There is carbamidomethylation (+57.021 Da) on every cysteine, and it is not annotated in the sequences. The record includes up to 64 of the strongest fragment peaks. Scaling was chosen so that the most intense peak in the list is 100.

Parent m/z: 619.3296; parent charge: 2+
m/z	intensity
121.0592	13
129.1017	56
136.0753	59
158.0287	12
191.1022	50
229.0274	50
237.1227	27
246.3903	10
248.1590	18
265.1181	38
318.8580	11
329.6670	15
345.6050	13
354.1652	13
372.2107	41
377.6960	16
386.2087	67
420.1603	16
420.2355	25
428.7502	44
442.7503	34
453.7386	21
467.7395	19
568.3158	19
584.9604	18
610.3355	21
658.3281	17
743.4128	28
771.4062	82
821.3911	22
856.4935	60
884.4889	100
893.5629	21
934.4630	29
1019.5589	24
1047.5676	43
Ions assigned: y2 +TA at 191.1022; y3 +Y at 354.1652; b6 at 658.3281; b6(2+) at 329.6670; b7 +I at 771.4062; b7(2+) at 386.2087; b8 +I at 884.4889; b8(2+) at 442.7503; b9 +Y at 1047.5676; b7-17(2+) at 377.6960; a7 at 743.4128; a8 at 856.4935; a9 at 1019.5589; internal YT-28 at 237.1227; internal YT at 265.1181; imm. Y at 136.0753
Possible peptides:
1) KRDGSNIIYTA (confidence 90%)
PTMs: none
Formula: C53H88N16O18
Calculated monoisotopic mass: 1236.6463 Da
Mass error: -1.3 ppm
Share of listed intensity explained: 58%
Bonds covered: 4 of 10
Protein's organism: Homo sapiens
Measured neutral mass: 1236.645 Da

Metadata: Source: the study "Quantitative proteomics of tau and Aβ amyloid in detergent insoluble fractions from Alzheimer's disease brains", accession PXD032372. Sample species: Homo sapiens. Sample details: material: frontal cortex; clinical group: Alzheimer's disease. Enzymatic digestion was performed using Lys-N. MS/MS on Orbitrap Eclipse, fragmentation by HCD.